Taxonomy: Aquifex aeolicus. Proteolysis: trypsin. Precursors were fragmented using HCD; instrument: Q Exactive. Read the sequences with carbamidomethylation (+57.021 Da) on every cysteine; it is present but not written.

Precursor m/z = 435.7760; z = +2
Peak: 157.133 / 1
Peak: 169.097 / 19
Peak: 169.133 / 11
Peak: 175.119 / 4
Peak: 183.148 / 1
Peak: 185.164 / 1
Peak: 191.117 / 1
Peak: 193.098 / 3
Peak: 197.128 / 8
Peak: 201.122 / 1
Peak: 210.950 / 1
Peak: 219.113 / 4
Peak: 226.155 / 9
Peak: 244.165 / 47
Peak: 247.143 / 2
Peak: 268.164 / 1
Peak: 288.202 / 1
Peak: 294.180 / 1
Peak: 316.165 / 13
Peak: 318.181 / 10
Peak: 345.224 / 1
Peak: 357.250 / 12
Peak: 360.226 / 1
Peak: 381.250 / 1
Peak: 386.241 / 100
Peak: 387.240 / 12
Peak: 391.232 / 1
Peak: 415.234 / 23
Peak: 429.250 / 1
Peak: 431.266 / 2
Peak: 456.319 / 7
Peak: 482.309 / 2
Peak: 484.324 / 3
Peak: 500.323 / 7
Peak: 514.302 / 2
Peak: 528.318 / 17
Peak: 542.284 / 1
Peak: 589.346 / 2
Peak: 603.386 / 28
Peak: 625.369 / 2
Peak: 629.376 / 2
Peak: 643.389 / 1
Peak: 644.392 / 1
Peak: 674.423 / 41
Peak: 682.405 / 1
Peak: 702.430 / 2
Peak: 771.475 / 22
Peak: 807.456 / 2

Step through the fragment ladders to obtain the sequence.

The precursor at m/z 435.7760, charge 2+, has a neutral mass of 869.537 Da.

We read the y series from the C-terminus, starting from water plus a proton (19.018):
y2 244.165: +225.147 = maybe K + P; order not shown
y3 357.250: +113.085 = L/I
y4 456.319: +99.069 = V
y5 603.386: +147.067 = F
y6 674.423: +71.037 = A
y7 771.475: +97.052 = P
How far from the last y ion to MH+? 99.07 = V

In the b series, reading runs from the N-terminus and begins at a proton (1.007):
b2 197.128: +196.121 = maybe P + V; order not shown
b3 268.164: +71.036 = A
b4 415.234: +147.070 = F
b5 514.302: +99.068 = V
From the end of the b ladder to the whole peptide (MH+, less water): 338.23 = an open gap

So far the sequence reads VPAFVL[225.147 Da], with masses in place of the unread parts. L is written for L/I.

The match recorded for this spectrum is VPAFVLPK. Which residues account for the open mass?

Gap 225.147 -> PK (225.148)
Peptide mass: 869.537 Da (calculated).

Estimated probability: 99%
Fragment ions: y2 at 244.165 | y3 at 357.250 | y4 at 456.319 | y5 at 603.386 | y6 at 674.423 | y7 at 771.475 | y7^2+ at 386.241 | b2 at 197.128 | b3 at 268.164 | b4 at 415.234 | b5 at 514.302 | y2-H2O at 226.155 | a2 at 169.133 | a4 at 387.240 | internal PA at 169.097 | internal AF-CO at 191.117 | internal AF at 219.113 | internal FV at 247.143 | internal PAF at 316.165 | internal AFV at 318.181 | internal FVL at 360.226 | internal AFVL at 431.266 | internal PAFVL at 528.318 | internal PAFVLP at 625.369